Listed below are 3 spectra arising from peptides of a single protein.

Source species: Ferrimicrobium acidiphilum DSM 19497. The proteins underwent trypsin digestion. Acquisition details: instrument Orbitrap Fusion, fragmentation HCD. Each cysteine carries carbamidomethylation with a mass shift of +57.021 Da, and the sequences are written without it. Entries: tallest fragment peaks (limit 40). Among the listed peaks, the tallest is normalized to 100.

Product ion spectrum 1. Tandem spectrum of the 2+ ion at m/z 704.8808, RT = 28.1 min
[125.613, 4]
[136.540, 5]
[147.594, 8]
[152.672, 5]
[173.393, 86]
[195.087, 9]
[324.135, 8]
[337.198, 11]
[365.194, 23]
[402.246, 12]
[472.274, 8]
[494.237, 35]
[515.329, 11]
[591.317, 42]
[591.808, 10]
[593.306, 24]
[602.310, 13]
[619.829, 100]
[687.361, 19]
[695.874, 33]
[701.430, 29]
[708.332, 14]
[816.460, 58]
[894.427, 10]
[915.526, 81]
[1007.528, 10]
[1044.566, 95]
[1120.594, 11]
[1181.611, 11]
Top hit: GIGHEVDSVLINR
Confidence in the match: 0.99
Also possible: none found
What each peak is:
int(GH): 195.087
a4: 337.198
b4: 365.194
y3: 402.246
b5: 494.237
y4: 515.329
y10^2: 591.317
b6: 593.306
y11^2: 619.829
prec-H2O^2: 695.874
y6: 701.430
b7: 708.332
y7: 816.460
b9: 894.427
y8: 915.526
b10: 1007.528
y9: 1044.566
b11: 1120.594

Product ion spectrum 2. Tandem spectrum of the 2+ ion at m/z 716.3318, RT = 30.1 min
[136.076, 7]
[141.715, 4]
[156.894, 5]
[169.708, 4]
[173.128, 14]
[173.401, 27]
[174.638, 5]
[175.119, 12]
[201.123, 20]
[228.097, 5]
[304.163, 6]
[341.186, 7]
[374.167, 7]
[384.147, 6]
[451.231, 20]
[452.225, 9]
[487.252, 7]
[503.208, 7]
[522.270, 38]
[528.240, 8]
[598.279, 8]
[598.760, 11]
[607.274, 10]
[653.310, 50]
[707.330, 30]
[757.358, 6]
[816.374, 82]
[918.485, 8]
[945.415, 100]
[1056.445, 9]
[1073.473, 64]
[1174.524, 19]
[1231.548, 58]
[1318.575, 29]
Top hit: LSGTQEYMAFER
Confidence in the match: 0.99
Also possible: none found
What each peak is:
immonium Y: 136.076
a2: 173.128
y1: 175.119
b2: 201.123
y2: 304.163
b4-H2O: 341.186
int(SGTQ): 374.167
y3: 451.231
b5: 487.252
y4: 522.270
y8-H2O^2: 528.240
b6-H2O: 598.279
y10-H2O^2: 607.274
y5: 653.310
prec-H2O^2: 707.330
y6: 816.374
y7: 945.415
y8-NH3: 1056.445
y8: 1073.473
y9: 1174.524
y10: 1231.548
y11: 1318.575

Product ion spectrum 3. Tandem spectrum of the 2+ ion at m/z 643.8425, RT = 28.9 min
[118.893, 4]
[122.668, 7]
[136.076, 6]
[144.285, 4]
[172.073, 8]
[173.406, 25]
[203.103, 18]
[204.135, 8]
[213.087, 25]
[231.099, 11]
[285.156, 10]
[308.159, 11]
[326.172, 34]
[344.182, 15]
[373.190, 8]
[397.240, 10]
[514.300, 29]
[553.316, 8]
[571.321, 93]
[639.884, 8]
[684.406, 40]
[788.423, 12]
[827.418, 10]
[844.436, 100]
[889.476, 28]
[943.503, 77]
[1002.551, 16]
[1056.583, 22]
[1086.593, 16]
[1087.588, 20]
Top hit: ETIVCIGPGGVGK
Confidence in the match: 0.99
Also possible: none found
What each peak is:
a2: 203.103
y2: 204.135
b2-H2O: 213.087
b2: 231.099
b3-H2O: 326.172
b3: 344.182
int(IVC): 373.190
y6: 514.300
y7: 571.321
y8: 684.406
y9-NH3: 827.418
y9: 844.436
y10: 943.503
y11: 1056.583

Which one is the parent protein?
Arsenical pump-driving ATPase (arsA2, A0A0D8FV08).

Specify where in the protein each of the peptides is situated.
ETIVCIGPGGVGK (16-28), LSGTQEYMAFER (121-132), GIGHEVDSVLINR (266-278).

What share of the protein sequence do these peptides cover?
38/361 residues (11%).